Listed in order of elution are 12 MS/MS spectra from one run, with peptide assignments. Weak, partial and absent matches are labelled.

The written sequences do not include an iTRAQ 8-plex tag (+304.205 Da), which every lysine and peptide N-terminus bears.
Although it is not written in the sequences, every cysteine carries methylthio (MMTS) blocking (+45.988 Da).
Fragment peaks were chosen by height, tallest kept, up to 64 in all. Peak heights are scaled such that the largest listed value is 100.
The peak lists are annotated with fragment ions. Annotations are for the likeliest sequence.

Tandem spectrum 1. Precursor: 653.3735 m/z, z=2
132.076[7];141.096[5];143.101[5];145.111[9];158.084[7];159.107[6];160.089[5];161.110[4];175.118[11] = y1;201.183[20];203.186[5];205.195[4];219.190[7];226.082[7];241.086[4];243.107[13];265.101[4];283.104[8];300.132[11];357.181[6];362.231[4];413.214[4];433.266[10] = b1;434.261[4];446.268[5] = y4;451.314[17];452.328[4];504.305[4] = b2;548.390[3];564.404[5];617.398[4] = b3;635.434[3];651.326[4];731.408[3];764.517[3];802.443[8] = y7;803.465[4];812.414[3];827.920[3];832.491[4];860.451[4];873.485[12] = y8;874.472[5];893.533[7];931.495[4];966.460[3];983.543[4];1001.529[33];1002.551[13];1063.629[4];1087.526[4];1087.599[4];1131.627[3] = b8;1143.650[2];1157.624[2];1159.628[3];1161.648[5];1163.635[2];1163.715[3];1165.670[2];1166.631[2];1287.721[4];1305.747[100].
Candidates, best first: {"QALNEISAR": 0.90}

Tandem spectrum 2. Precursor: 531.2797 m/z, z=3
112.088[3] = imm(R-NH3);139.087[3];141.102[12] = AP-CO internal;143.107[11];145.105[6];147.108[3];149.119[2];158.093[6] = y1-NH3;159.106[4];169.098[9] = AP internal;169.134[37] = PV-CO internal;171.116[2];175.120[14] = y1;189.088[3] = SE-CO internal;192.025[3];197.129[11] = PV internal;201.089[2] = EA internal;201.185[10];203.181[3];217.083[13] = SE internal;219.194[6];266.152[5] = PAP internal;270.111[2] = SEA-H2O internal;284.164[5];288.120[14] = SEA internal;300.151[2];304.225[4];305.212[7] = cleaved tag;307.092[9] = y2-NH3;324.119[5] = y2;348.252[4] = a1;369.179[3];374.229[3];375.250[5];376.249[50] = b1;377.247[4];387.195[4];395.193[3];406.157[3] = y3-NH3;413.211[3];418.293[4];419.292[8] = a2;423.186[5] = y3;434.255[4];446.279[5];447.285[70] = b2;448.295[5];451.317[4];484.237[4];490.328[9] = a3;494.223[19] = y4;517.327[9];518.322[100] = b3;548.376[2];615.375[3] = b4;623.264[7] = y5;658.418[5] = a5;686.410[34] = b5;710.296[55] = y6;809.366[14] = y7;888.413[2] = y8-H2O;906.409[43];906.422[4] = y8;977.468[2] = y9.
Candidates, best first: {"AAAPAPVSEAVCR": 0.99}

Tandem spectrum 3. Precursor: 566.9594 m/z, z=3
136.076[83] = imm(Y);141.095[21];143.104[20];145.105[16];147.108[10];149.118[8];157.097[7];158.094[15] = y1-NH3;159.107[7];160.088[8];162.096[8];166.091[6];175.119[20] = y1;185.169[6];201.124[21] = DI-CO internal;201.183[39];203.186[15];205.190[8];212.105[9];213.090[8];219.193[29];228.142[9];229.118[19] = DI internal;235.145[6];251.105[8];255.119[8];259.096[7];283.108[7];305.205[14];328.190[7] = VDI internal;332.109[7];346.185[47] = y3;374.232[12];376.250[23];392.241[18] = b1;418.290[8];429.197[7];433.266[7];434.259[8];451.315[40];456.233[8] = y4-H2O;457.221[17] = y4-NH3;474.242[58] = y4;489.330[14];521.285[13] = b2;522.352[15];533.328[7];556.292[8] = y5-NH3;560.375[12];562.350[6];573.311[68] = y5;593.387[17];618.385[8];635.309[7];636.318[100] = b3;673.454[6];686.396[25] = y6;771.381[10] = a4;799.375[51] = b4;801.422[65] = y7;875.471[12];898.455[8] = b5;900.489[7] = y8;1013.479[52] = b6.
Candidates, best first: {"SEDYVDIVQGNR": 0.99}

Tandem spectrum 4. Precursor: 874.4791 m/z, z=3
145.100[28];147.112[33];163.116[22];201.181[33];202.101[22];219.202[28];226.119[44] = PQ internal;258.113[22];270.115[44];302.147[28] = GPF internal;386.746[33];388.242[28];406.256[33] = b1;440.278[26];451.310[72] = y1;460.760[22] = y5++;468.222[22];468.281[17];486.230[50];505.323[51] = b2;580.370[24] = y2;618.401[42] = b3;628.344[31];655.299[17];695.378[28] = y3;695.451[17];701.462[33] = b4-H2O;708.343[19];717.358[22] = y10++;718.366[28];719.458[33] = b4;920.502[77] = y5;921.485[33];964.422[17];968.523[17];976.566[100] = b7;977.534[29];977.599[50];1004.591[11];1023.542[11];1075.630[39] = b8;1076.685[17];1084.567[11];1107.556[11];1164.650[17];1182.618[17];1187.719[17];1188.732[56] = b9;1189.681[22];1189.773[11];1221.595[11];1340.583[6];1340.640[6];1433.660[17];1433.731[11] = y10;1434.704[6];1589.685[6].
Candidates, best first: {"TVLTAADVLPDGPFPQDEK": 0.99}

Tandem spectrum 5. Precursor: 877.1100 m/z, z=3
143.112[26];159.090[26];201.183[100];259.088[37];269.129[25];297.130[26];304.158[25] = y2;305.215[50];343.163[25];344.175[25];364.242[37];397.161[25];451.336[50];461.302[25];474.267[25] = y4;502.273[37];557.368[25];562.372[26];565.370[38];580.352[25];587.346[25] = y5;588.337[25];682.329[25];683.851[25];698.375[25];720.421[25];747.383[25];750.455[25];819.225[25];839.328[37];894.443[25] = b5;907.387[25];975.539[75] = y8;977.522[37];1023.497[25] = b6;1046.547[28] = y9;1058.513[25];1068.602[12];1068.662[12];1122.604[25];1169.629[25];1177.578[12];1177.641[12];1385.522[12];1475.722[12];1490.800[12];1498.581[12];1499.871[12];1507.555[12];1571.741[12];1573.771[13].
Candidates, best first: {"DM[Oxidation]DLVEVNEAFAPQYLAVER": 0.90}

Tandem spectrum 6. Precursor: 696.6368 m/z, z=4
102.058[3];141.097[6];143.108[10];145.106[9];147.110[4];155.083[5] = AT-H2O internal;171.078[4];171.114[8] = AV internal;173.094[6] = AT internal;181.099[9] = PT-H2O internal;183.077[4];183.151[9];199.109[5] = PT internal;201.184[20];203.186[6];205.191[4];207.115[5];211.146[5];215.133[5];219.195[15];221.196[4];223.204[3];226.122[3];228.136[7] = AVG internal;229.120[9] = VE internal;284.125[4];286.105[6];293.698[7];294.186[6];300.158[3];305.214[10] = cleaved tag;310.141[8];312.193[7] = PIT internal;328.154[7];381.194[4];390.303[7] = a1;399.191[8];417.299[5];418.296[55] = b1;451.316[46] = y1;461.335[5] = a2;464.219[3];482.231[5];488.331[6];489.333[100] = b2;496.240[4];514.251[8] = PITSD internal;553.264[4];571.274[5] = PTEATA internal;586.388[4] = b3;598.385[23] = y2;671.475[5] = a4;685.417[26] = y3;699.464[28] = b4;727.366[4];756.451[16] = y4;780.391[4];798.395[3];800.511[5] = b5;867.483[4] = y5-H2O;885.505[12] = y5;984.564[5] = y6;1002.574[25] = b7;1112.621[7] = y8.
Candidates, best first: {"LAPITSDPTEATAVGAVEASFK": 0.99}

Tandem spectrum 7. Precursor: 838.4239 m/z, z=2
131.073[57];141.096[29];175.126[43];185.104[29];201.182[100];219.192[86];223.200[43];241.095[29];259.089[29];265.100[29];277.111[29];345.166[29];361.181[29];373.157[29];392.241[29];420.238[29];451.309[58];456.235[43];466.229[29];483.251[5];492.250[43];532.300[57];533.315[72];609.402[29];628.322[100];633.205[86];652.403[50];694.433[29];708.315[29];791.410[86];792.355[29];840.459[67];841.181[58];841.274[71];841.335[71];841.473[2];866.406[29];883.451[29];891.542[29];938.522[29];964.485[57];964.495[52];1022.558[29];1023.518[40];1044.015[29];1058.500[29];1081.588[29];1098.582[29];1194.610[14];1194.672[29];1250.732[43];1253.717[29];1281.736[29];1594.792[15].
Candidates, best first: no peptide assigned

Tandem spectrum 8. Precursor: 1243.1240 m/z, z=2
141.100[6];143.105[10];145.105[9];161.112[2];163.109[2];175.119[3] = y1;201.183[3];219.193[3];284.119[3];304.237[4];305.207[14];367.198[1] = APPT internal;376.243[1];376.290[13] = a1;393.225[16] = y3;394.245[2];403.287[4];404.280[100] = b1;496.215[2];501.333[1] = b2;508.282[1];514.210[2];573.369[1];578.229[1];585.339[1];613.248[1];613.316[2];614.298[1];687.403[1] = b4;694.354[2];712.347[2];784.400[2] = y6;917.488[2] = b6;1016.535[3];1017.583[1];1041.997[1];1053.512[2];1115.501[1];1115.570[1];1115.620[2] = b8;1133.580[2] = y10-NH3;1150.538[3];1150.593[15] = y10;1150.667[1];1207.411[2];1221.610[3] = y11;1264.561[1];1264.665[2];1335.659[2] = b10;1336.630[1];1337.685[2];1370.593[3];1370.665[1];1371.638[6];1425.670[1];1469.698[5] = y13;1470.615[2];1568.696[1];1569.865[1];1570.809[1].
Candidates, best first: {"VPADTEVVCAPPTAYIDFAR": 0.99}

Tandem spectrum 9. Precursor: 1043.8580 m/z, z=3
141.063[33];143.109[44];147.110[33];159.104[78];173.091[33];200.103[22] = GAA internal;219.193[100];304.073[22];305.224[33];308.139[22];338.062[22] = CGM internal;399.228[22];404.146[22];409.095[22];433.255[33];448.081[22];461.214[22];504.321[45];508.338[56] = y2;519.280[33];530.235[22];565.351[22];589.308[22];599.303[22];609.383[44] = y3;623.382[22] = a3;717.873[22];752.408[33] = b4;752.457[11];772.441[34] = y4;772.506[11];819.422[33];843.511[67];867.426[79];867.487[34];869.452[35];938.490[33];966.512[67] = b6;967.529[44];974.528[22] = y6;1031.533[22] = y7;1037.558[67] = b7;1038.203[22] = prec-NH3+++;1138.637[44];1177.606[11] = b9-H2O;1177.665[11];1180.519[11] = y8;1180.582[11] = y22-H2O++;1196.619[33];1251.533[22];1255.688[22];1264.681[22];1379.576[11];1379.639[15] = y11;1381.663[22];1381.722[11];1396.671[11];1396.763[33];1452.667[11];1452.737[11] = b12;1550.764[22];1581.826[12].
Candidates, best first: {"QAFTDVATGSLGQGLGAACGMAYTGK": 0.90}

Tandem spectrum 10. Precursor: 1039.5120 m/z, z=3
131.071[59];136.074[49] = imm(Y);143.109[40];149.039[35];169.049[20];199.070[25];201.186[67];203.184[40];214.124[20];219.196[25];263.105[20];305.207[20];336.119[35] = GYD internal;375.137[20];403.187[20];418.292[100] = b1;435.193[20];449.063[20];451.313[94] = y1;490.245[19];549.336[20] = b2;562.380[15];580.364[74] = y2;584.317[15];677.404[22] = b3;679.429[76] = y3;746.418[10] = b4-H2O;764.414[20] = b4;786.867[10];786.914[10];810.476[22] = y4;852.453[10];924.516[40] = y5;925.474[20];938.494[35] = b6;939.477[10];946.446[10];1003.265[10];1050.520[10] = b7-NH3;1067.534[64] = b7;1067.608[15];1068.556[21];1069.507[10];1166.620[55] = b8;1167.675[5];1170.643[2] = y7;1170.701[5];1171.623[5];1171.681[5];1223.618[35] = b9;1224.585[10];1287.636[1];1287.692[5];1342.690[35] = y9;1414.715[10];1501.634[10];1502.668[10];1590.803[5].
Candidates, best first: {"IMQSSSEVGYDAMAGDFVNMVEK": 0.99}

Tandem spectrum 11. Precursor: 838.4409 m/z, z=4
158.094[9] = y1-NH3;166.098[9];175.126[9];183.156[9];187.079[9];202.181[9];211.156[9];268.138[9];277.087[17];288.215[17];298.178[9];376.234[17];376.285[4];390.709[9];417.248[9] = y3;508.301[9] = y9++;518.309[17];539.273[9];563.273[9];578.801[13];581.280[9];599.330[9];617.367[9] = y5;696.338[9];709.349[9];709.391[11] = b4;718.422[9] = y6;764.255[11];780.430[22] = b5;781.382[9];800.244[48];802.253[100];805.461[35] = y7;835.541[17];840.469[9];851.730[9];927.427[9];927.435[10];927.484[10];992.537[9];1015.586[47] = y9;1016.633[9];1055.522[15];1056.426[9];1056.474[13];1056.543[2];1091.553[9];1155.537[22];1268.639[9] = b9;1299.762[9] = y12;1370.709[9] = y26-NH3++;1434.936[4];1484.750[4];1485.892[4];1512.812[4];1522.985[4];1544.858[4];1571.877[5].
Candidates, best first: {"AFADAM[Oxidation]EVIPSTLAENAGLNPISTVTELR": 0.90}

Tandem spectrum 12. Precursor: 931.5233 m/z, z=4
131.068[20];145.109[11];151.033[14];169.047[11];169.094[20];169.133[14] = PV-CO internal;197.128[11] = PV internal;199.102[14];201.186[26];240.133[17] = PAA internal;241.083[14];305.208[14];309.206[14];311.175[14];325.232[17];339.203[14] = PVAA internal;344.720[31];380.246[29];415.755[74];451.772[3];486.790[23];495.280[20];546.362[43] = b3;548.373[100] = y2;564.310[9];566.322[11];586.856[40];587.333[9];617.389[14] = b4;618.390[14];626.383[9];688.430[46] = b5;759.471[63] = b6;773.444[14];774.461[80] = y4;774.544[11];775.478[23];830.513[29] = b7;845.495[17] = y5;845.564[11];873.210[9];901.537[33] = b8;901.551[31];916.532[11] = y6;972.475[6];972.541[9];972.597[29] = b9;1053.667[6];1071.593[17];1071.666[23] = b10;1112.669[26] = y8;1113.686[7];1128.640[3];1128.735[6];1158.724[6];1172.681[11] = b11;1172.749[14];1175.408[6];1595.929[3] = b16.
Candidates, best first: {"AVAAAAAAAVTPAAIAAATTTLAQEEPVAAPEPK": 0.90}

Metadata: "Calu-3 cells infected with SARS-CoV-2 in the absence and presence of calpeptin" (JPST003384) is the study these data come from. The analysed material came from Homo sapiens. The digestion used trypsin. Run on TripleTOF 5600.